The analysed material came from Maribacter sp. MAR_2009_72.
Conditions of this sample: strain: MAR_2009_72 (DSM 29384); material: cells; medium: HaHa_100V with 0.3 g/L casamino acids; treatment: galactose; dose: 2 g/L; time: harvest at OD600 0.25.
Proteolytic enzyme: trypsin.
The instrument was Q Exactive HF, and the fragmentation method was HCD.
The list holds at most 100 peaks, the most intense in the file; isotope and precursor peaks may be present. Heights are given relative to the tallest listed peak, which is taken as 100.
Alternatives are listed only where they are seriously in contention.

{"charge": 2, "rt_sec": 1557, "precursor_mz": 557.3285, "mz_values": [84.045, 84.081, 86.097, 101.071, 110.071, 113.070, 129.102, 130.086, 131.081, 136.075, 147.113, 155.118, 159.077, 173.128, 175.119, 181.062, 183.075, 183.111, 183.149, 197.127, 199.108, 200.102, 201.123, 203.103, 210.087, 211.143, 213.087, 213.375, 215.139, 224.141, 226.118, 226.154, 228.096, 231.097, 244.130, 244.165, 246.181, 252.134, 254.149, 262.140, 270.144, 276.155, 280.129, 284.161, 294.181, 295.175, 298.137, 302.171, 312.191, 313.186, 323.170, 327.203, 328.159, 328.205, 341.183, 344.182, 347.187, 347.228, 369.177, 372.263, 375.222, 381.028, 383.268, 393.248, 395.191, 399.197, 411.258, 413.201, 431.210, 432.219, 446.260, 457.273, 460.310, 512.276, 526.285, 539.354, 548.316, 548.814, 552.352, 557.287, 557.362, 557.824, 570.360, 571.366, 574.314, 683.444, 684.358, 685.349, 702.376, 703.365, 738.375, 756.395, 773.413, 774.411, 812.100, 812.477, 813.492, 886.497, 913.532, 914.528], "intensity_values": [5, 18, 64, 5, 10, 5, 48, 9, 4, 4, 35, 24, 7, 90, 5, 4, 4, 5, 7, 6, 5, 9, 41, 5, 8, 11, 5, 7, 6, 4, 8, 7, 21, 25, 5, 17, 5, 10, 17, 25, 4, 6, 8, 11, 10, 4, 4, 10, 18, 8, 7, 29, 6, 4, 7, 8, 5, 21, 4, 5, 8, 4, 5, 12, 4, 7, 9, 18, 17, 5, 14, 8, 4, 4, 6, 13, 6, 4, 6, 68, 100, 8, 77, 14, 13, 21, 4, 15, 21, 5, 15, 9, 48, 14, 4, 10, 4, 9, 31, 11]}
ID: SLTEIPTKPK, firm, 99%
PTMs: none | Elemental formula: C50H88N12O16 | Calculated mass: 1112.6441 Da | Error: -1.5 ppm | Explained intensity: 45% | Bonds covered: 7 of 9 | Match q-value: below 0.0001 | Observed mass: 1112.642 Da
Labelled peaks: 173.128 a2+; 570.360 y5+; 86.097 L/I immonium; 129.102 y1-H2O+; 201.123 b2+; 147.113 y1+; 913.532 y8+; 327.203 PTK internal; 683.444 y6+; 84.081 K-NH3 immonium; 413.201 b4-H2O+; 312.191 IPT internal; 431.210 b4+; 244.165 y2+; 571.366 y5+ isotope; 284.161 b3-H2O+; 914.528 y8+ isotope; 302.171 b3+; 294.181 IPT-H2O internal; 130.086 y1-NH3+; 457.273 y8++; 344.182 LTE internal; 226.154 y2-H2O+; 526.285 b5-H2O+; 552.352 y5-H2O+; 183.111 b2-H2O+; 372.263 y3+; 84.045 E-H2O immonium; 328.205 PTK internal isotope